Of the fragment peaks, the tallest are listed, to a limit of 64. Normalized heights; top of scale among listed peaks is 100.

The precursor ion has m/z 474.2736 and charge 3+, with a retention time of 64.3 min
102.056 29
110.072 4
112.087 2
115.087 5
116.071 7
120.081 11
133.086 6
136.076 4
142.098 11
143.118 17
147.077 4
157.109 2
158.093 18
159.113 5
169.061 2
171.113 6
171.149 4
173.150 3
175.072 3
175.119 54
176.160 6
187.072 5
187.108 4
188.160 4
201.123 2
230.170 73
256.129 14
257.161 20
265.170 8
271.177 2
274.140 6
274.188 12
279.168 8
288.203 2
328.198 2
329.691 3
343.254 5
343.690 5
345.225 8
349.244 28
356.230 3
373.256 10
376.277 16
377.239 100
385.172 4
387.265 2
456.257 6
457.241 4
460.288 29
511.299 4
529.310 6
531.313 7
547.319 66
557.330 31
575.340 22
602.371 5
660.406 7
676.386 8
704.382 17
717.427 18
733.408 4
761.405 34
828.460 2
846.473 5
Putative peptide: [TMT6plex]-FPTEGLSSVVR
Conf.: 0.99
Could also be: none found
Mass error: +4.6 ppm | Share of listed intensity explained: 83% | Backbone bonds with an ion: 9 of 10 | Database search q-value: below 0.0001 | Protein: von Willebrand factor A domain-containing protein 8 (Vwa8, Q8CC88)
Peak assignments: 377.239 = b1, 230.170 = tag ion, 547.319 = y5, 175.119 = y1, 761.405 = b5, 557.330 = b3-H2O, 460.288 = y4, 102.056 = E immonium, 349.244 = a1, 575.340 = b3, 257.161 = y2-NH3, 717.427 = y7, 158.093 = y1-NH3, 704.382 = b4, 143.118 = GL-CO internal, 256.129 = SSV-H2O internal, 274.188 = y2, 120.081 = F immonium, 373.256 = y3, 676.386 = a4, 660.406 = y6, 171.113 = GL internal, 274.140 = SSV internal, 529.310 = y5-H2O, 159.113 = SV-CO internal, 187.072 = EG internal, 846.473 = y8, 733.408 = a5, 187.108 = SV internal, 147.077 = SS-CO internal, 385.172 = PTEG internal, 356.230 = y3-NH3, 175.072 = SS internal, 169.061 = EG-H2O internal, 157.109 = y1-H2O, 112.087 = R-NH3 immonium, 201.123 = LS internal, 828.460 = y8-H2O

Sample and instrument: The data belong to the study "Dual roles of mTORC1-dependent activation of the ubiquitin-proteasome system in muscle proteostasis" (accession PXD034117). Sample organism: Mus musculus. Sample conditions: material: skeletal muscle. Protease for the digest: trypsin. Run on Q Exactive HF.